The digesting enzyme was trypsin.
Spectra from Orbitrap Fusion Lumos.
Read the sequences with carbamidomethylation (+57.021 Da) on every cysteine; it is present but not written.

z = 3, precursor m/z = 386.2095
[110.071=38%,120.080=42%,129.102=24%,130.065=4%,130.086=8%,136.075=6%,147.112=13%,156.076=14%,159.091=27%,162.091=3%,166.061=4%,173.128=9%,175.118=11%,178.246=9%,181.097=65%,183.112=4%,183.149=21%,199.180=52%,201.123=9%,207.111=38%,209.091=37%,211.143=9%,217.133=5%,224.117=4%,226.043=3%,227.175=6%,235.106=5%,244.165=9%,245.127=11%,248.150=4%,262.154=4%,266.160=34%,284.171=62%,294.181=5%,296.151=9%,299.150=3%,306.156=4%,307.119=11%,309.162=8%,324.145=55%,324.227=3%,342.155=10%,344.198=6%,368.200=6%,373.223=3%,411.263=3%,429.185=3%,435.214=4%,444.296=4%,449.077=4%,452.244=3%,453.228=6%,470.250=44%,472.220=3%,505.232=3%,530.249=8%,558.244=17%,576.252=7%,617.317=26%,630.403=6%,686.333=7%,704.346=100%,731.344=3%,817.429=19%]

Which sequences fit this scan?
EPLISFWHK 0.99

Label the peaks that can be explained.
147.112 [y1], 284.171 [y2], 470.250 [y3], 617.317 [y4], 309.162 [y4²⁺], 704.346 [y5], 817.429 [y6], 129.102 [y1-H2O], 130.086 [y1-NH3], 266.160 [y2-H2O], 453.228 [y3-NH3], 686.333 [y5-H2O], 209.091 [b2-H2O], 173.128 [IS-CO internal], 183.112 [IS-H2O internal], 183.149 [PL-CO internal], 199.180 [LI-CO internal], 201.123 [IS internal], 207.111 [SF-CO internal], 211.143 [PL internal], 227.175 [LI internal], 235.106 [SF internal], 296.151 [WH-CO internal], 324.145 [WH internal], 324.227 [PLI internal], 558.244 [SFWH internal], 110.071 [H immonium], 120.080 [F immonium], 159.091 [W immonium]

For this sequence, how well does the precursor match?
The mass error is -0.9 ppm, as the calculated m/z is 386.2098.